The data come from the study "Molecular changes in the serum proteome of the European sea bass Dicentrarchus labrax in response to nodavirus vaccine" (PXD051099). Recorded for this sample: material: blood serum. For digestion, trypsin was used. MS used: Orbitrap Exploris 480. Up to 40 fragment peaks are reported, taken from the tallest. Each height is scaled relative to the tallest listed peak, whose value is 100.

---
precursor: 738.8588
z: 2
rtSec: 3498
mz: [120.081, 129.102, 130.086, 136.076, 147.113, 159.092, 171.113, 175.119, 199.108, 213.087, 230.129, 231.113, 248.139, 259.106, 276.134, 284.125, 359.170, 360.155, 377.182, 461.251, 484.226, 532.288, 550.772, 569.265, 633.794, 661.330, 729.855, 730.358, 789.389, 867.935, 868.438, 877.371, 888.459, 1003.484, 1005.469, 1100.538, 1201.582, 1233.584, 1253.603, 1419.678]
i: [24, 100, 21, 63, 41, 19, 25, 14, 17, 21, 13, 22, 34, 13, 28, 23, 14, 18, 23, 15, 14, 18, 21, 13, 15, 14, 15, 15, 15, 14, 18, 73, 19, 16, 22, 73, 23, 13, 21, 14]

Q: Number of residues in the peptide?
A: The peptide has 12 residues.

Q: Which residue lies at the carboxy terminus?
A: That is lysine (K).

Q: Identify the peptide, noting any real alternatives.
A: QFTPDVQEAWQK (confidence 99%)

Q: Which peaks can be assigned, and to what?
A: 129.10 -> y1-H2O, 1100.54 -> y9, 147.11 -> y1, 248.14 -> a2, 276.13 -> b2, 171.11 -> int(TP-CO), 120.08 -> F immonium, 1201.58 -> y10, 377.18 -> b3, 130.09 -> y1-NH3, 213.09 -> int(PD), 550.77 -> y9++, 888.46 -> y7, 159.09 -> W immonium, 532.29 -> y4, 360.16 -> b3-NH3, 199.11 -> int(TP), 1003.48 -> y8, 730.36 -> prec-H2O++ isotope, 729.86 -> prec-H2O++, 789.39 -> y6, 461.25 -> y3, 661.33 -> y5, 359.17 -> b3-H2O, 259.11 -> b2-NH3

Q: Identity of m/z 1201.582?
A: The signal at m/z 1201.582 is annotated y10: the last 10 residues (TPDVQEAWQK), charge 1+.

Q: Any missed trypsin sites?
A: The peptide contains none.